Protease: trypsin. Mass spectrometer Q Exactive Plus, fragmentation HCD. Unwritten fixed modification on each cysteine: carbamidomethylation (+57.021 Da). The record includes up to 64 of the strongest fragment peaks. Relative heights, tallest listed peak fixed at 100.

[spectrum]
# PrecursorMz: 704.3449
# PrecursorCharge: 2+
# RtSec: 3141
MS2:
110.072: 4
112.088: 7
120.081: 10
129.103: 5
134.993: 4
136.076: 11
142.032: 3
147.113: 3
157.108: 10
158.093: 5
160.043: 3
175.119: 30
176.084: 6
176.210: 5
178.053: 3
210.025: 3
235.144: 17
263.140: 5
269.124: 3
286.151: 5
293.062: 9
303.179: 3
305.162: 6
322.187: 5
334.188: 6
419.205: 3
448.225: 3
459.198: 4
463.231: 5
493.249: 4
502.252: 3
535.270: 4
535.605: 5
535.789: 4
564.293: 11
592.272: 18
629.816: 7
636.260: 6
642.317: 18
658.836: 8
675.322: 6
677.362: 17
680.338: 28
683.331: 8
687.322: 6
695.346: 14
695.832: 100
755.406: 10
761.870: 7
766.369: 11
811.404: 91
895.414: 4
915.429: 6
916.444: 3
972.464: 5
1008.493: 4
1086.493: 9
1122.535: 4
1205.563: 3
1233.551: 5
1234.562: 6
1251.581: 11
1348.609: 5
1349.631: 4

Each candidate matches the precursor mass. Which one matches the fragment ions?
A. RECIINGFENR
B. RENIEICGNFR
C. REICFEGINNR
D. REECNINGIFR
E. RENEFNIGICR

Answer B: RENIEICGNFR. Matched ions (b and y): 5 for A, 15 for B, 5 for C, 7 for D and 7 for E.

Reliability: near certain, 99%
Peak assignments: 112.09 [R-NH3 immonium]; 120.08 [F immonium]; 157.11 [y1-H2O]; 158.09 [y1-NH3]; 175.12 [y1]; 269.12 [b2-NH3]; 286.15 [b2]; 305.16 [y2-NH3]; 322.19 [y2]; 419.21 [y3-NH3]; 493.25 [y4]; 636.26 [y5-NH3]; 642.32 [b5]; 695.35 [precursor-H2O^2]; 695.83 [precursor-NH3^2]; 755.41 [b6]; 766.37 [y6]; 895.41 [y7]; 915.43 [b7]; 972.46 [b8]; 1008.49 [y8]; 1086.49 [b9]; 1122.54 [y9]; 1233.55 [b10]; 1234.56 [y10-NH3]; 1251.58 [y10]